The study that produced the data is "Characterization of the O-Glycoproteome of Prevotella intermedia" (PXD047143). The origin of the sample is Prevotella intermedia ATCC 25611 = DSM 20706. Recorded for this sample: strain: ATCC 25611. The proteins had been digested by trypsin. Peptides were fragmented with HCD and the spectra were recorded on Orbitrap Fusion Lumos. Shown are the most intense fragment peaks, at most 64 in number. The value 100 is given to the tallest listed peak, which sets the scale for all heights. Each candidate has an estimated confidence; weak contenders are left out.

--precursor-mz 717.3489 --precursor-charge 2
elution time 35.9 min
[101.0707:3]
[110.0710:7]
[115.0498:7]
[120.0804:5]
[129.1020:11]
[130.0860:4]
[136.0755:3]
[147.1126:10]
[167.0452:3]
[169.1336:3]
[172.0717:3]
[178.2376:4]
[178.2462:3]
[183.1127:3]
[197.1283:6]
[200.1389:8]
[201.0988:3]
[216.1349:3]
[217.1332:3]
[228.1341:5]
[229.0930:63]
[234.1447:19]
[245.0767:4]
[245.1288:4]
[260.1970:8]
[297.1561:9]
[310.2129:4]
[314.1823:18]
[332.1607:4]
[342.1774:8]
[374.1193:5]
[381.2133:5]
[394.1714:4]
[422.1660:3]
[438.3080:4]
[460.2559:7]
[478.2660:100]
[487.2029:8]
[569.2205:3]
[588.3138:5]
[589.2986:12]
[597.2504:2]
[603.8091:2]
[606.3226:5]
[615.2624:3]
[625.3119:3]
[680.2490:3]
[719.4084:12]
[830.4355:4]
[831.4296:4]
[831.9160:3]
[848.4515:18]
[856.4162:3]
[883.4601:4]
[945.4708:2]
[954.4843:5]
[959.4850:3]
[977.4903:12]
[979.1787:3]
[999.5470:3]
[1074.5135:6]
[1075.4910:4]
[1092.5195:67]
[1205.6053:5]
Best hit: GGNLN(deam)EELQPFSK [high]
Modified residues: deamidation on N5; Chemical formula: C62H96N16O23; Calculated monoisotopic mass: 1432.6834 Da; Precursor error: -0.1 ppm; Bonds covered: 11 of 12; Protein's organism: Prevotella intermedia; Precursor neutral mass: 1432.683 Da
Peak annotations:
mz,ion
478.2660,y4
1092.5195,y9
229.0930,b3
234.1447,y2
848.4515,y7
314.1823,a4
589.2986,y5-NH3
977.4903,y8
719.4084,y6
129.1020,y1-H2O
147.1126,y1
342.1774,b4
200.1389,int NL-CO
487.2029,int LN(deam)EE
460.2559,y4-H2O
115.0498,b2
1074.5135,y9-H2O
588.3138,y5-H2O
1205.6053,y10
606.3226,y5
120.0804,Imm-F
381.2133,y3
228.1341,int NL
374.1193,int N(deam)EE
332.1607,int PFS
245.1288,int PF
130.0860,y1-NH3
831.4296,y7-NH3
1075.4910,y9-NH3
245.0767,int N(deam)E
830.4355,y7-H2O
101.0707,Imm-Q
172.0717,int GN
216.1349,y2-H2O
569.2205,b6-NH3
959.4850,y8-H2O
217.1332,int PF-CO
201.0988,a3